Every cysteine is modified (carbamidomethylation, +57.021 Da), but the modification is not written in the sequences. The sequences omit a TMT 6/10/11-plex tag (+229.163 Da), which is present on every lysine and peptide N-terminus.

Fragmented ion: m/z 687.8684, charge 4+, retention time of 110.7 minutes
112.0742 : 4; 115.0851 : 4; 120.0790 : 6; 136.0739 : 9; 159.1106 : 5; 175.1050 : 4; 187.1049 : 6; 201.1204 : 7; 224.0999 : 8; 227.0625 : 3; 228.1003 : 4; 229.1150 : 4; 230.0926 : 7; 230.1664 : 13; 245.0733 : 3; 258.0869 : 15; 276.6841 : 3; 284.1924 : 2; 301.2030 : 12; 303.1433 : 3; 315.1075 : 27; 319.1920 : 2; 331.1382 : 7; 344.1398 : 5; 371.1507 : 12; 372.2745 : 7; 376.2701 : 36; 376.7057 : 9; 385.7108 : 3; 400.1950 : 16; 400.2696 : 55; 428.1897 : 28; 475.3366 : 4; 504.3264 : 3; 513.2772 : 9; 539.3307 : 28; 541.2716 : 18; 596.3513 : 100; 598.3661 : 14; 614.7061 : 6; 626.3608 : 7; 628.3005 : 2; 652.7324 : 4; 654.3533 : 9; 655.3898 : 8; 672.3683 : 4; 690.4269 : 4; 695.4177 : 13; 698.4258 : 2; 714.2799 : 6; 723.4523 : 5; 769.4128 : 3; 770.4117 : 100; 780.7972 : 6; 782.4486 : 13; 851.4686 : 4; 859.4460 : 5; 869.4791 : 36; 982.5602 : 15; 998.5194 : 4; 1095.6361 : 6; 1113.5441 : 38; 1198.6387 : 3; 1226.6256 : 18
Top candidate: AVPTGDVEDLPCGLLLSSVGYK (secure)
Elemental formula: C117[13C]8H204N26[15N]2O38S | Calculated monoisotopic mass: 2747.4821 Da | Mass error: -13.7 ppm | Explained intensity: 84% | Cleavages seen: 16 of 21 | Source protein: NADPH:adrenodoxin oxidoreductase, mitochondrial (Fdxr, Q61578) | Protein positions: 345-366 | Protein's organism: Mus musculus | Neutral mass: 2747.444 Da | Order taken from the database: P3-T4, P11-L14, L16-S17
Labelled peaks: [(376.2701, "y1"), (539.3307, "y2"), (596.3513, "y3"), (695.4177, "y4"), (782.4486, "y5"), (982.5602, "y7"), (1095.6361, "y8"), (301.2030, "b1"), (400.2696, "b2"), (598.3661, "b4"), (655.3898, "b5"), (770.4117, "b6"), (869.4791, "b7"), (998.5194, "b8"), (1113.5441, "b9"), (1226.6256, "b10"), (851.4686, "b7-H2O"), (372.2745, "a2"), (1198.6387, "a10"), (159.1106, "int. SV-CO"), (187.1049, "int. SV"), (201.1204, "int. LS"), (227.0625, "int. ED-H2O"), (229.1150, "int. VE"), (230.0926, "int. PC-CO"), (245.0733, "int. ED"), (258.0869, "int. PC"), (284.1924, "int. GLL"), (315.1075, "int. PCG"), (331.1382, "int. CGL"), (344.1398, "int. DVE"), (371.1507, "int. PTGD"), (428.1897, "int. LPCG"), (541.2716, "int. PCGLL"), (654.3533, "int. PCGLLL"), (136.0739, "Y immonium"), (230.1664, "tag ion")]

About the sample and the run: This one is from Mus musculus. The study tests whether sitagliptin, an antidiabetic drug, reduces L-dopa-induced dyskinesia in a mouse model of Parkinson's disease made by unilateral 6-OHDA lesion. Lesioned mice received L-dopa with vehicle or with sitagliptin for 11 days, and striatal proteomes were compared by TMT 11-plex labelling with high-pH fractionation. Protein cleavage by trypsin. Mass spectrometer: Orbitrap Exploris 240. Fragmentation method: HCD.